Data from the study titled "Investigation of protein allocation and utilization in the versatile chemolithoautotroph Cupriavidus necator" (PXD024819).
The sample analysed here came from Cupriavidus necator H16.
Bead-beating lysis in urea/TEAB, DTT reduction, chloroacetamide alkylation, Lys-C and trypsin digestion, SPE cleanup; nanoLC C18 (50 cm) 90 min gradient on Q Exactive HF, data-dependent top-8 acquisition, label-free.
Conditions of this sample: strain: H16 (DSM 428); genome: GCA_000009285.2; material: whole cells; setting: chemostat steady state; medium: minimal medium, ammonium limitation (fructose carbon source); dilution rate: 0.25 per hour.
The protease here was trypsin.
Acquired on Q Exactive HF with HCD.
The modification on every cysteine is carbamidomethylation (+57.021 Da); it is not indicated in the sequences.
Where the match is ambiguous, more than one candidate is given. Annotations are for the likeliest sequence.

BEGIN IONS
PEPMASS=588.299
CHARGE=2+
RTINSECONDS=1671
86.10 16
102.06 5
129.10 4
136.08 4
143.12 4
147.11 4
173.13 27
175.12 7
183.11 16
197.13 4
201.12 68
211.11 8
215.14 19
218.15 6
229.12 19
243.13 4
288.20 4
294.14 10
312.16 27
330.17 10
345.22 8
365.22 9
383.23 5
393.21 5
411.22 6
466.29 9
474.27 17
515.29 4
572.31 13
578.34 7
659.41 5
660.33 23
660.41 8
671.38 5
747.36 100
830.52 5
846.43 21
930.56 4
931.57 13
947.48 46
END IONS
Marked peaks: imm(L/I) at 86.10 | a1 at 102.06 | y1 at 175.12 | a2 at 201.12 | b2-H2O at 211.11 | b2 at 229.12 | y2 at 288.20 | b3-H2O at 312.16 | b3 at 330.17 | y3 at 345.22 | b4-H2O at 411.22 | y4 at 474.27 | y6 at 660.33 | y7 at 747.36 | y8 at 846.43 | y9 at 947.48
Rank 1: EVTVSADEGIR, 0.99
Modified residues: none | Molecular formula: C48H82N14O20 | Calculated monoisotopic mass: 1174.5830 Da | Explained intensity: 67% | Backbone bonds with an ion: 8 of 10 | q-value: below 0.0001 | Source protein: Acetyl-CoA C-acyltransferase (H16_A1528, Q0KBG1) | Protein positions: 211-221 | Organism: Cupriavidus necator | Observed mass: 1174.583 Da | Residues the ladder does not order: E1-V2, A6-D7